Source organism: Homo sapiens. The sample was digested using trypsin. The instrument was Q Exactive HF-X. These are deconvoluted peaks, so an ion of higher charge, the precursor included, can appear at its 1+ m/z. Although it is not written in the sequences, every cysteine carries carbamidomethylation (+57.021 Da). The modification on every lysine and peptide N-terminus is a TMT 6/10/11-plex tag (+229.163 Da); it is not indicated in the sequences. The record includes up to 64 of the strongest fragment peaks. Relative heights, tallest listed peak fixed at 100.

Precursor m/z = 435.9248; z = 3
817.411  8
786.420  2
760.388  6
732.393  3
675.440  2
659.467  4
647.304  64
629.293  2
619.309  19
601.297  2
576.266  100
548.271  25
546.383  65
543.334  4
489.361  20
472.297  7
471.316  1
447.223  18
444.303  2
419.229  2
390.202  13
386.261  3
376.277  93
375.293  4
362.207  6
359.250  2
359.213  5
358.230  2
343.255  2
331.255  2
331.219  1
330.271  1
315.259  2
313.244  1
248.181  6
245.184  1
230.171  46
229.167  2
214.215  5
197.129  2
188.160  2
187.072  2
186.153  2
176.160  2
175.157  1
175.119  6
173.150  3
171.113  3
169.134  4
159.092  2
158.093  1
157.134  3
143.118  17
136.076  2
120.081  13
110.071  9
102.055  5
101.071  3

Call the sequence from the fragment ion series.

Precursor m/z 435.9248, charge 3+, neutral mass 1304.753 Da.

Start at 19.018 (water plus a proton) and follow the y series from the C-terminus:
y1 376.277: +357.259 = K(+229.16)
y2 489.361: +113.084 = L/I
y3 546.383: +57.022 = G
y4 659.467: +113.084 = L/I
Gap from the last y ion to MH+: 646.29 = unidentified residues

b-ion series, N-terminus onward, starting at 1.007 (a proton):
b1 390.202: +389.195 = C(+57.02) with the terminal +229.16
b2 447.223: +57.021 = G
b3 576.266: +129.043 = E
b4 647.304: +71.038 = A
b5 760.388: +113.084 = L/I
b6 817.411: +57.023 = G
Gap from the last b ion to MH+ - H2O: 470.34 = a gap that could be K(+229.16) + L/I

It matches CGEALGLK, which is 1304.753 Da by calculation. Telling L from I takes more than these masses.

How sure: 0.99
Marked peaks:
imm(E): 102.055
internal LG-CO: 143.118
internal LG: 171.113
internal GE: 187.072
tag ion: 230.171
y2++: 245.184
y1-NH3: 359.250
a1: 362.207
y1: 376.277
b1: 390.202
a2: 419.229
b2: 447.223
y2: 489.361
y3: 546.383
a3: 548.271
b3: 576.266
a4: 619.309
b4-H2O: 629.293
b4: 647.304
y4: 659.467
a5: 732.393
b5: 760.388
b6: 817.411